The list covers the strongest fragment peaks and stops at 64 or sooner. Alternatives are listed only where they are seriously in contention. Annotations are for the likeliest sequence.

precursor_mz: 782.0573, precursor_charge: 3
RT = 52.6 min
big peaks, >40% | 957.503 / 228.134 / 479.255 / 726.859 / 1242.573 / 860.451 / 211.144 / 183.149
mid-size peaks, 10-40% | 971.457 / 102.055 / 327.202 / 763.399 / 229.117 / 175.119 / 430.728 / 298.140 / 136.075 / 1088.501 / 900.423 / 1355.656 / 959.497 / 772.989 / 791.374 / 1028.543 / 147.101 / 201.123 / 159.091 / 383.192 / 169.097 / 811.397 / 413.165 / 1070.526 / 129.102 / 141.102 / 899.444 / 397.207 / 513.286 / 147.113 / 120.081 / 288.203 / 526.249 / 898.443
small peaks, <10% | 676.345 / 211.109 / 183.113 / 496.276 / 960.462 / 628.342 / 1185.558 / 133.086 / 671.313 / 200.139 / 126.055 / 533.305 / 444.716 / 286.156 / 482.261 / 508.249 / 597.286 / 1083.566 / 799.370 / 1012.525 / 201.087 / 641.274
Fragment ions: y1 (147.11); y6 (763.40); y7 (860.45); y7^2 (430.73); y8 (957.50); y8^2 (479.26); y9 (1028.54); b2 (228.13); b3 (327.20); b4 (513.29); b5 (676.35); b6 (791.37); b9 (1088.50); y1-H2O (129.10); b2-NH3 (211.11); a2 (200.14); int PAE (298.14); int PAEV (397.21); int DPAE (413.17); int PAEVE (526.25); int PPPQI (533.31); int PAEVEA (597.29); imm. E (102.06); imm. Y (136.08); imm. W (159.09)
Interpretation: INVWYDPAEVEAPPPQIYDK [0.99]
PTMs: none | Calculated mass: 2343.1423 Da | Mass error: +3.3 ppm | Explained intensity: 49% | Bonds covered: 11 of 19 | Source protein: Mitogen-activated protein kinase 10 (MAPK10, P53779) | Protein positions: 359-378 | Protein's organism: Homo sapiens

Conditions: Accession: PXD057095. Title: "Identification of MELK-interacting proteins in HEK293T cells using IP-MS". The sample was prepared from Homo sapiens. Recorded for this sample: strain: HEK293T; material: cell lysate; extract: anti-FLAG immunoprecipitate, 3×FLAG peptide eluate; time: 48 h after transfection. Digestion was done with trypsin. Instrument used: Q Exactive HF. Fragmentation used: HCD.